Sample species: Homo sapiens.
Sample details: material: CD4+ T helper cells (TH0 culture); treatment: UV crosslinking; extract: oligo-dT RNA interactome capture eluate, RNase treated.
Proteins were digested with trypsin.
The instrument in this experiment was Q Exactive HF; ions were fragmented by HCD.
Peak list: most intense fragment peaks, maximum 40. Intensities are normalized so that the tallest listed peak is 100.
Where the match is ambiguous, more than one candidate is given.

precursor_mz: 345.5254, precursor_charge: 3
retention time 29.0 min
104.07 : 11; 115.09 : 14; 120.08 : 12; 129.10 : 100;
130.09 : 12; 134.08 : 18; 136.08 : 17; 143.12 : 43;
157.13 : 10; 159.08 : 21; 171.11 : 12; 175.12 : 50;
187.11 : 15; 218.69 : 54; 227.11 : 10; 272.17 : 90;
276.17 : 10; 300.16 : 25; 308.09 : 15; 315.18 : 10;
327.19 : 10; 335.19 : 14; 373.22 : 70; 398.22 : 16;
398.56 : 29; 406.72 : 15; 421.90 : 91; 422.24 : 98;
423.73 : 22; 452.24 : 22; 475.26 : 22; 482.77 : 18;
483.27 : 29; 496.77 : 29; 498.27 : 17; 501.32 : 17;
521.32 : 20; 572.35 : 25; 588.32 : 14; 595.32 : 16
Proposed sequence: [Carbamidomethyl]-IEYAKPTR 70% / IE[Carbamidomethyl]YAKPTR 20%
Organism: Homo sapiens; Measured neutral mass: 1033.554 Da
Peak identities (best match): 136.08 immonium Y | 143.12 a_1 | 171.11 b_1 | 175.12 y_1 | 187.11 y_3^2 | 276.17 y_2 | 300.16 b_2 | 373.22 y_3 | 423.73 y_7-H2O^2 | 501.32 y_4 | 572.35 y_5